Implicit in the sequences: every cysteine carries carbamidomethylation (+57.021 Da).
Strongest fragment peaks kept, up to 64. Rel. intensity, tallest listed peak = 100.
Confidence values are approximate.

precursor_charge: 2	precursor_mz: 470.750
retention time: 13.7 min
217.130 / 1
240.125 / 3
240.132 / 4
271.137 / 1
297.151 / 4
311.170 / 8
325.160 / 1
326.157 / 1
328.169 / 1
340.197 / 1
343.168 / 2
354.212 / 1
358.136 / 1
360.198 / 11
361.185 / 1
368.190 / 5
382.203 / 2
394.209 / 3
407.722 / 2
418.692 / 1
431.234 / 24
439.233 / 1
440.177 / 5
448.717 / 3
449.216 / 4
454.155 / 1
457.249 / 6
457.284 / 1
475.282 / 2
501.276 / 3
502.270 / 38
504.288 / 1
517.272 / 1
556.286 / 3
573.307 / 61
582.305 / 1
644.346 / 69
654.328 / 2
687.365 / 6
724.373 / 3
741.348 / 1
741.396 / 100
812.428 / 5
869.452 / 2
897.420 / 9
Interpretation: AGAPAAAAGGAR
Confidence: high
Alternatives: n/a
Modified residues: none
Molecular formula: C38H65N15O13
Matched intensity: 83%
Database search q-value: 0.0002
Protein match: Small ribosomal subunit protein bS18 (rpsR, B8GVN5)
Order not fixed by the main ion series: G9-R12
Assignments:
360.198  y4
431.234  y5 +A
502.270  y6 +A
573.307  y7 +A
644.346  y8 +A
741.396  y9 +P
812.428  y10 +A
869.452  y11 +G
297.151  b4
368.190  b5 +A
439.233  b6 +A
343.168  y4-NH3
556.286  y7-NH3
724.373  y9-NH3
340.197  a5
240.132  int(APA)
271.137  int(AAAG)
311.170  int(APAA)

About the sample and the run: Sample origin: Caulobacter vibrioides NA1000. Sample details: strain: NA1000; medium: PYE. enzyme=trypsin. Instrument: timsTOF Pro.